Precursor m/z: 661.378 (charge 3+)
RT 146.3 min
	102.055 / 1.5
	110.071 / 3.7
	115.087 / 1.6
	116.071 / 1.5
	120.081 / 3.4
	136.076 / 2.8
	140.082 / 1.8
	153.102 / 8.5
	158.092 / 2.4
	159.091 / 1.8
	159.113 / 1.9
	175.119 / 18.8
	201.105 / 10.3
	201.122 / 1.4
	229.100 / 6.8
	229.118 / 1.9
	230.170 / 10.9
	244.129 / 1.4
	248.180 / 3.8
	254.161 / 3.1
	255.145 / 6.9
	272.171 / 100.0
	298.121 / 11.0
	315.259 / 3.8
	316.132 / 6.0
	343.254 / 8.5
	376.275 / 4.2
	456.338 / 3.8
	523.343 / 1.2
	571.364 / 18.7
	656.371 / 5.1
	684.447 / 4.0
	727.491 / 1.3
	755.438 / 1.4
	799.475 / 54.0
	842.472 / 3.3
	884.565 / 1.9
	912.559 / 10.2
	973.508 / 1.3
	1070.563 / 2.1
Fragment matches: 272.17 [y2]; 799.48 [b5]; 175.12 [y1]; 571.36 [b3]; 298.12 [PMS-H2O internal]; 230.17 [tag ion]; 201.11 [PM-CO internal]; 912.56 [b6]; 343.25 [b1]; 255.15 [y2-NH3]; 229.10 [PM internal]; 316.13 [PMS internal]; 656.37 [y6]; 684.45 [b4]; 456.34 [b2]; 315.26 [a1]; 842.47 [y8]; 254.16 [y2-H2O]; 158.09 [y1-NH3]; 1070.56 [y10]; 884.57 [a6]; 229.12 [LD internal]; 201.12 [LD-CO internal]; 755.44 [y7]; 244.13 [SVG internal]; 973.51 [y9]
Rank 1: (tmt)-ILDIDIPMSVGVIDPR (confidence 0.99)
Modifications: a TMT 6/10/11-plex tag on the N-terminus
Elemental formula: C86[13C]4H153N20[15N]O26S
Monoisotopic mass: 1981.1121 Da
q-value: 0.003
Protein match: Alpha-globin transcription factor CP2 (Tfcp2, Q9ERA0)
Neutral mass: 1981.112 Da

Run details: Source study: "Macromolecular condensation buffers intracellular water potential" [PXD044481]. Sample organism: Mus musculus. The sample: material: primary lung fibroblasts; tmt channels: control, hypoosmotic, hyperosmotic, low temperature, high temperature (duplicates) mixed in one run. Proteins were digested with trypsin. For these measurements the instrument was Q Exactive and fragmentation was done by HCD.